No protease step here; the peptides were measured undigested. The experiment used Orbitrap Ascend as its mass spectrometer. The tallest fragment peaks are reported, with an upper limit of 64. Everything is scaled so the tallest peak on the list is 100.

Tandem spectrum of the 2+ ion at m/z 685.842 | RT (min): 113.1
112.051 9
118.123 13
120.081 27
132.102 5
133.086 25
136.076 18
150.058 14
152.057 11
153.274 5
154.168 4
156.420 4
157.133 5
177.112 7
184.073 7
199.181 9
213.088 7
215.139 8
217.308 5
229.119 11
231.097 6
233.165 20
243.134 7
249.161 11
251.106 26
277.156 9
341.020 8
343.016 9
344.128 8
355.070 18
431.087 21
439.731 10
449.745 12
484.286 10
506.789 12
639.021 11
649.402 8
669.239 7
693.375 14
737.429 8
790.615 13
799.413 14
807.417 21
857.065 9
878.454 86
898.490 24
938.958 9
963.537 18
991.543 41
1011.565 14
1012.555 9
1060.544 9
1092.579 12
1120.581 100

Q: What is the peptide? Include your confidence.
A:
#1 REFLFNAIETM (very high)

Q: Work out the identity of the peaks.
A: 150.058 [y1] | 251.106 [y2] | 693.375 [b5] | 807.417 [b6] | 878.454 [b7] | 439.731 [b7(2+)] | 991.543 [b8] | 1120.581 [b9] | 963.537 [a8] | 213.088 [ET-H2O internal] | 215.139 [IE-CO internal] | 231.097 [ET internal] | 243.134 [IE internal] | 120.081 [immonium F]